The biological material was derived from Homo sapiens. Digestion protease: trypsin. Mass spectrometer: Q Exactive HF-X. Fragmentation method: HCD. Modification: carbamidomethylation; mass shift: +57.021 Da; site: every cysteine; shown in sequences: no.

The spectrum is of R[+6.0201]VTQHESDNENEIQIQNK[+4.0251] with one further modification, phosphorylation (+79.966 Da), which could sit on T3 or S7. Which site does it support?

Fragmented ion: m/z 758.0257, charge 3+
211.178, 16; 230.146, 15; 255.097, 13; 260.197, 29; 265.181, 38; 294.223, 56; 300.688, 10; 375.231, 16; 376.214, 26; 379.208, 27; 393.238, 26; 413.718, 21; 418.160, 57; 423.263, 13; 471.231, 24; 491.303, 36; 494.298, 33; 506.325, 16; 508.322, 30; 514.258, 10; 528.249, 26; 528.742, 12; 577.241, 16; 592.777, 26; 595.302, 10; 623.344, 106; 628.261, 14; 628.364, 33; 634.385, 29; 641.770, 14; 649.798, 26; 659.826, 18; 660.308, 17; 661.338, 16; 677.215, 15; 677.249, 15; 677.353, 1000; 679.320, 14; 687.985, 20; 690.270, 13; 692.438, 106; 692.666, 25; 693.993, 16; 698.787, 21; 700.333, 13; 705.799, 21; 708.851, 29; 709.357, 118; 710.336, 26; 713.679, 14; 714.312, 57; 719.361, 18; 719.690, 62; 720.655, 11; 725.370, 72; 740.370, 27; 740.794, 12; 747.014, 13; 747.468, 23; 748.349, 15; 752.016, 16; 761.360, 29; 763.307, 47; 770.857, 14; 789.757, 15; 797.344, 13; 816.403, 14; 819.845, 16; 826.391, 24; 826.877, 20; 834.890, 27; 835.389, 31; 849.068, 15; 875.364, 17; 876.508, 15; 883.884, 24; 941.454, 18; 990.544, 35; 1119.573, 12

The position is S7, as in R[+6.0201]VTQHES[+79.9663]DNENEIQIQNK[+4.0251]. A fit to b6++ at 379.208, b4 at 491.303 and b5 at 628.364 is obtained with S7 and not with T3.

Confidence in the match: 0.99
Peak assignments: 265.181 y2, 375.231 y3-H2O, 376.214 y3-NH3, 379.208 b6++, 393.238 y3, 413.718 b7-H3PO4++, 471.231 b8-H3PO4++, 491.303 b4, 506.325 y4, 528.249 b9-H3PO4++, 577.241 b9++, 592.777 b10-H3PO4++, 628.364 b5, 634.385 y5, 641.770 b10++, 649.798 b11-H3PO4++, 690.270 b11-NH3++, 698.787 b11++, 709.357 y12-H3PO4++, 714.312 b12-H3PO4++, 725.370 prec-H3PO4+++, 740.370 b6-NH3, 747.468 y6, 752.016 prec-H2O+++, 763.307 b12++, 770.857 b13-H3PO4++, 819.845 b13++, 834.890 b14-H3PO4++, 835.389 b14-H3PO4++ 13C, 875.364 b14-NH3++, 876.508 y7, 883.884 b14++, 941.454 b8-H3PO4, 990.544 y8